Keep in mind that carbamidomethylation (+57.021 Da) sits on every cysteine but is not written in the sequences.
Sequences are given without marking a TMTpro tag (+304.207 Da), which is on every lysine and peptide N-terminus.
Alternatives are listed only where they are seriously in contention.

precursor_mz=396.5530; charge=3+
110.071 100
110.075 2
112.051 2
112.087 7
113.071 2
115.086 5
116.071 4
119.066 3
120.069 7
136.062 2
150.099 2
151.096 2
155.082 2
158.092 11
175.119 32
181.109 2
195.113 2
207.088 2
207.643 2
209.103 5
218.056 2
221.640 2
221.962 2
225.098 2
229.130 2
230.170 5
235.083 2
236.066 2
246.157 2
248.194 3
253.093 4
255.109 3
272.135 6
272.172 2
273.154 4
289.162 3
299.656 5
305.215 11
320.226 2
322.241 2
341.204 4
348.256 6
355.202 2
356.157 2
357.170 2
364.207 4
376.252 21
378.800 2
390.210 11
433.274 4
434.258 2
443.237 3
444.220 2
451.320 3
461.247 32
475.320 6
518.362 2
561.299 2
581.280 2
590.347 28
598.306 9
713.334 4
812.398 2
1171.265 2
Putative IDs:
- AVDHATNR (0.99)
Mods: only the fixed ones
Molecular formula: C43[13C]7H83N15[15N]2O16
Error: -0.6 ppm
Backbone bonds with an ion: 7 of 7
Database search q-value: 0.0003
Protein match: Very long-chain specific acyl-CoA dehydrogenase, mitochondrial (ACADVL, P49748)
Residues: 359-366
Precursor neutral mass: 1186.637 Da
Residues the ladder does not order: none
Fragment ions: 110.071 -> Imm-H; 112.087 -> Imm-R-17; 158.092 -> y1-17; 175.119 -> y1; 181.109 -> int. HA-28; 209.103 -> int. HA; 225.098 -> int. DH-28; 253.093 -> int. DH; 272.135 -> y2-17; 289.162 -> y2; 299.656 -> y5(2+); 305.215 -> intact tag; 348.256 -> a1; 355.202 -> b4-18(2+); 357.170 -> y6(2+); 364.207 -> b4(2+); 376.252 -> b1; 390.210 -> y3; 443.237 -> y4-18; 444.220 -> y4-17; 461.247 -> y4; 475.320 -> b2; 581.280 -> y5-17; 590.347 -> b3; 598.306 -> y5; 713.334 -> y6; 812.398 -> y7

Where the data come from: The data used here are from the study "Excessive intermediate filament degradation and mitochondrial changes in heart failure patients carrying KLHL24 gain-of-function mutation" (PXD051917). The sample under study is from Homo sapiens. The protein sample was treated with trypsin for digestion. These are HCD spectra acquired on Orbitrap Exploris 480.